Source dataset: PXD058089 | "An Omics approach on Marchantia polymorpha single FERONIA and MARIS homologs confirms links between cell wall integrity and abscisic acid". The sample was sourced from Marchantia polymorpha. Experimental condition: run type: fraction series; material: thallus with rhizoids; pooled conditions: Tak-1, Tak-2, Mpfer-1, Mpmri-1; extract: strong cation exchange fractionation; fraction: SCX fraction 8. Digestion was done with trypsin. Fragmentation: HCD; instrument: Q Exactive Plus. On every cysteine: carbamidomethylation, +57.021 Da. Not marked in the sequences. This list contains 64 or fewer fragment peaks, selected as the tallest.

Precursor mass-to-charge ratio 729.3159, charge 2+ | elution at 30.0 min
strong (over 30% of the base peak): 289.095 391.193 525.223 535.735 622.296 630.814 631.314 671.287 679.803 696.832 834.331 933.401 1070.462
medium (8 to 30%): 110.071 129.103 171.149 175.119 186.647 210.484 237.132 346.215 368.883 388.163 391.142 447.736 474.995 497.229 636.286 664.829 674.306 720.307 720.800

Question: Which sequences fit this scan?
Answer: CQVHVCAPDSER (confidence 99%)

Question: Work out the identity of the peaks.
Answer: 834.331 is y7, 289.095 is b2, 1070.462 is y9, 933.401 is y8, 535.735 is y9²⁺, 391.193 is y3, 525.223 is b4, 720.307 is precursor-H2O²⁺, 175.119 is y1, 720.800 is precursor-NH3²⁺, 388.163 is b3, 110.071 is Imm-H, 674.306 is y6, 237.132 is internal VH, 497.229 is a4

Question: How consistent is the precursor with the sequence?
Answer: -1.0 ppm, based on a calculated m/z of 729.3166.

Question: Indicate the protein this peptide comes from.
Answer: Survival protein SurE-like phosphatase/nucleotidase domain-containing protein (AXG93_2931s1500, A0A176VVX2), residues 101 to 112.

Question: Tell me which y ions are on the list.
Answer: y1, y3, y6, y7, y8 and y9.

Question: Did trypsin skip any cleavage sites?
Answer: It has none.